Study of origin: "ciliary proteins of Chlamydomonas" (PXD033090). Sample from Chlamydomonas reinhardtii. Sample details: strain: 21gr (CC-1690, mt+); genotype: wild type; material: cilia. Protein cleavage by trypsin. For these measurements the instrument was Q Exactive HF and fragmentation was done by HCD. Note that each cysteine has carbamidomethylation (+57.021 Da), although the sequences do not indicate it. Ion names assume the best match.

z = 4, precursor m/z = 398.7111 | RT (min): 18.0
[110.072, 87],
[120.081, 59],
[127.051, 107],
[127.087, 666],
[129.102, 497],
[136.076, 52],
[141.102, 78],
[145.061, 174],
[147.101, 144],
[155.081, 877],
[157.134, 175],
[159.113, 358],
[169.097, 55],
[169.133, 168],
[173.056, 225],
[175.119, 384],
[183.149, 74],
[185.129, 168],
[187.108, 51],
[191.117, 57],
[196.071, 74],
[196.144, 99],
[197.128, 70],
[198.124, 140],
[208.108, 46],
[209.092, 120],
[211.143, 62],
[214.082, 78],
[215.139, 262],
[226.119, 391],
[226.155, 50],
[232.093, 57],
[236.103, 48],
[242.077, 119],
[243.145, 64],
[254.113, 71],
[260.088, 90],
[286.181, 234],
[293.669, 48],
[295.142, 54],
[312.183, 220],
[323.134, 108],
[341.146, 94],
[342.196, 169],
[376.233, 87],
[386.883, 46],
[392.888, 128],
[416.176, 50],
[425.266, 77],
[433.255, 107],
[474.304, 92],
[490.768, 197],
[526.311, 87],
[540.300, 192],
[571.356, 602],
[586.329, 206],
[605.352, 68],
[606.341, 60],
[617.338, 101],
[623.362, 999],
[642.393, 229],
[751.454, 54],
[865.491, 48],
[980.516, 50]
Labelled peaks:
mz,ion
110.072,imm(H)
145.061,a2
173.056,b2
175.119,y1
232.093,a3
242.077,b3-H2O
260.088,b3
341.146,b4-H2O
376.233,y6^2+
392.888,y10^3+
416.176,b5
425.266,y3
433.255,y7^2+
490.768,y8^2+
526.311,y4
540.300,y9^2+
605.352,y5-H2O
606.341,y5-NH3
617.338,y11^2+
623.362,y5
751.454,y6
865.491,y7
980.516,y8
Match: DGSVGPVDNKPTLHR (almost certain)
Mods: none
Elemental formula: C67H110N22O23
Calculated mass: 1590.8114 Da
Mass error: +2.4 ppm
Explained intensity: 33%
Measured neutral mass: 1590.815 Da
Order not shown by the fragments: D1-G2, L13-H14
Probable co-eluting peptide: GPAPSLVR (2+), giving b2 155.081, b3 226.119, y4 474.304, y5 571.356, y6 642.393